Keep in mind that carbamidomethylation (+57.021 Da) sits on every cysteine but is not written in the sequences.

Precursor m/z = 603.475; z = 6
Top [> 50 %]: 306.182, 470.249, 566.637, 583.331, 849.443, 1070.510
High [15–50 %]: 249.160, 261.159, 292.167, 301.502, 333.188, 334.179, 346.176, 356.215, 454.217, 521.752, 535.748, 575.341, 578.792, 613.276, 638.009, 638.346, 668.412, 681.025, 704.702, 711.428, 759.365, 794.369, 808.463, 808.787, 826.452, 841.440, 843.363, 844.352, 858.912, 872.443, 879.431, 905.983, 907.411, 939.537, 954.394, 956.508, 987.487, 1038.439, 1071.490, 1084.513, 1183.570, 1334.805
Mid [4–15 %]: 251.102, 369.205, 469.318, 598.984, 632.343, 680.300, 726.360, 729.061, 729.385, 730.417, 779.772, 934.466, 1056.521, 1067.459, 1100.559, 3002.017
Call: VQDEAGHGLYLYSAAETLGTSRDELLDKLHTGR - 90%
Formula: C156H247N45O54 | Calculated mass: 3614.7965 Da | Order taken from the database: V1-L9, Y12-A14, G19-L25, T31-R33
Assigned peaks: {"251.102": "int(YS)", "292.167": "y5(2+)", "333.188": "y3", "356.215": "y6(2+)", "454.217": "b9(2+)", "470.249": "y4", "535.748": "b10(2+)", "566.637": "y15(3+)", "583.331": "y5", "638.009": "y17(3+)", "638.346": "y17(3+)+i", "681.025": "y18(3+)", "704.702": "y19(3+)", "711.428": "y6", "826.452": "y7", "849.443": "y15(2+)", "879.431": "a9", "905.983": "y16(2+)", "907.411": "b9", "939.537": "y8", "956.508": "y17(2+)", "1070.510": "b10", "1183.570": "b11"}

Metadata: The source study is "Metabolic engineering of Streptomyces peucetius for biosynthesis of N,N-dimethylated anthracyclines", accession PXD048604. Sample: Streptomyces peucetius subsp. caesius. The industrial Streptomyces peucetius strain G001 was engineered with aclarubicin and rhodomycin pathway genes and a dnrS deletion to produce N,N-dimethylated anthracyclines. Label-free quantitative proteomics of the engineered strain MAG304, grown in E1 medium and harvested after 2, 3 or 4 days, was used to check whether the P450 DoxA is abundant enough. Enzyme used for proteolysis: trypsin. The instrument was Q Exactive HF, and the fragmentation method was HCD.